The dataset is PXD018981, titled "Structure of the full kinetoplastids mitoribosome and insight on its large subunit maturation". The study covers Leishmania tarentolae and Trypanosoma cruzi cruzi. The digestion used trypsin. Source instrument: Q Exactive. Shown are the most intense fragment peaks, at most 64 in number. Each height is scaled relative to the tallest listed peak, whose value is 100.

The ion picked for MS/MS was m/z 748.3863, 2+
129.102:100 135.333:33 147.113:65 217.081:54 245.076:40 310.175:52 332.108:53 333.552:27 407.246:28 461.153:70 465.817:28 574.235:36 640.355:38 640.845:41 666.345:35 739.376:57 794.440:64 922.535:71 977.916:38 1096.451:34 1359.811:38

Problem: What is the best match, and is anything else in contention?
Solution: SEDELKKEGVAYK
Probability correct: 99%
Next best: none found

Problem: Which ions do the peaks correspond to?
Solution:
129.10,y1-18
147.11,y1
217.08,b2
245.08,int. ED
310.18,y2
332.11,b3
461.15,b4
574.24,b5
640.36,y11(2+)
666.35,y6
739.38,precursor-18(2+)
794.44,y7
922.54,y8

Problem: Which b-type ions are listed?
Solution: b2, b3, b4 and b5.

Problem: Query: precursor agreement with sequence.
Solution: We calculate m/z 748.3856, so the error is +1.0 ppm.